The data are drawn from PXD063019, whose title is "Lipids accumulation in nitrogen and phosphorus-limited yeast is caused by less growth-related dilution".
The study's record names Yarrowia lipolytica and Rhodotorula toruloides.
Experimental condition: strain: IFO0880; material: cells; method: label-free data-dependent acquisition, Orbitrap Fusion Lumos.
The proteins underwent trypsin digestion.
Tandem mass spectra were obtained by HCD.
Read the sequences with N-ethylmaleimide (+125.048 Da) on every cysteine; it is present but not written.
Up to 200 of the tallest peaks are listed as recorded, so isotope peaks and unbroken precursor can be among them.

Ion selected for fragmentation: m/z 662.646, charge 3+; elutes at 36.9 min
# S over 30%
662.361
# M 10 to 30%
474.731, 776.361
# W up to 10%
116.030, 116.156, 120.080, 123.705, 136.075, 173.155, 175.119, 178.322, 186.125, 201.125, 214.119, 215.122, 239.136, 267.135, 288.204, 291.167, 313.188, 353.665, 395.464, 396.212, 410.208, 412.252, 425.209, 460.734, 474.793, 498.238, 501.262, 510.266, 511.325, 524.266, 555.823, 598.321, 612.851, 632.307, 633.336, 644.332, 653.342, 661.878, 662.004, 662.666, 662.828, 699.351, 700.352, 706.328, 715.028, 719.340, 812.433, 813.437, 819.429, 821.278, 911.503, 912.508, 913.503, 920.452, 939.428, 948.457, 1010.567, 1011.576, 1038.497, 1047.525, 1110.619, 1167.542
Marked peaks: 136.075 imm. Y, 175.119 y1, 288.204 y2, 353.665 b5^2+, 410.208 b6^2+, 474.731 b7^2+, 524.266 b8^2+, 632.307 y5, 706.328 b5, 719.340 y6, 776.361 y7, 939.428 y8, 948.457 b7, 1038.497 y9, 1047.525 b8, 1167.542 y10
Sequence: RHM[+15.9949]QHIEVYGSDNDLR (prob. 0.99)
PTMs: oxidation on M3 | Molecular formula: C82H128N28O28S | Theoretical neutral mass: 1984.9174 Da | Matched intensity: 29% | Bond coverage: 9 of 15 | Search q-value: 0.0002 | Neutral mass: 1984.916 Da | Order not fixed by the main ion series: R1-H5, D12-D14